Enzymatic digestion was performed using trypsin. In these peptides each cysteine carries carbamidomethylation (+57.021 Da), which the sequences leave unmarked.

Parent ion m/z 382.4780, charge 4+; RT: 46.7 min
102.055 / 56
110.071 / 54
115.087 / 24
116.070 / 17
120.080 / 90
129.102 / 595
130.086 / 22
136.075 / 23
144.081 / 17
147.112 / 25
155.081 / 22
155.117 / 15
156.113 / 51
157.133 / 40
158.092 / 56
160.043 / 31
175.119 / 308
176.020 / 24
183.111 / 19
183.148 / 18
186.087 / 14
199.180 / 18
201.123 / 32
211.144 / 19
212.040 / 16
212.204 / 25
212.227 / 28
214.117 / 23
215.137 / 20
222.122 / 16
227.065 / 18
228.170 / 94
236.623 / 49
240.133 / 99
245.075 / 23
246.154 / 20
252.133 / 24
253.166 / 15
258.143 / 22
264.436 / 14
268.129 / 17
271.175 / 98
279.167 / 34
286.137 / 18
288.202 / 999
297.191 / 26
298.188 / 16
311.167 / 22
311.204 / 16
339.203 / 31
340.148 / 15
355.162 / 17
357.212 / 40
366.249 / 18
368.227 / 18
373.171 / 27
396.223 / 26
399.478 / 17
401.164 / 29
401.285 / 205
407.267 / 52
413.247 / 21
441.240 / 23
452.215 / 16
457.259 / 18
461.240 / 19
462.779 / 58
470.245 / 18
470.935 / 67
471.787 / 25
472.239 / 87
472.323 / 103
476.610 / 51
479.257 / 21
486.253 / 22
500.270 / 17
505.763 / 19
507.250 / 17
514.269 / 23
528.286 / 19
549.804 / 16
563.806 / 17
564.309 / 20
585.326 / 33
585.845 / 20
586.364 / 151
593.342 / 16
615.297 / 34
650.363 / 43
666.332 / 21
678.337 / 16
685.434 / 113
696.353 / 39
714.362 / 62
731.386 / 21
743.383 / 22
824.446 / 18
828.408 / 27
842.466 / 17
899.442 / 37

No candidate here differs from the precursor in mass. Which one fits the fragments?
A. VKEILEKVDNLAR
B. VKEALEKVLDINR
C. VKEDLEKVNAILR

Option C. Tally of matched b and y ions: 7 for A, 7 for B and 20 for C.

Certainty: almost certain, 99%
Fragment matches: y2 288.20, y1 175.12, y3 401.29, y5 586.36, y6 685.43, y4 472.32, internal-KE-H2O 240.13, y2-NH3 271.18, b2 228.17, b4 472.24, b6 714.36, y8-H2O^2+ 462.78, y1-NH3 158.09, Imm-E 102.06, y7^2+ 407.27, y12^3+ 476.61, b4^2+ 236.62, y11^2+ 650.36, b3 357.21, b6-H2O 696.35, b5 585.33, b3-H2O 339.20, internal-KED 373.17, y8^2+ 471.79, internal-ED 245.08, internal-VN 214.12, internal-KEDL 486.25, internal-KE 258.14, internal-KVNA 413.25, y10^2+ 585.85, b10^2+ isotope 564.31, b2-NH3 211.14, b9^2+ 528.29, b7-H2O 824.45, internal-ED-H2O 227.07, b7 842.47, b10^2+ 563.81, internal-KED-H2O 355.16, internal-NA 186.09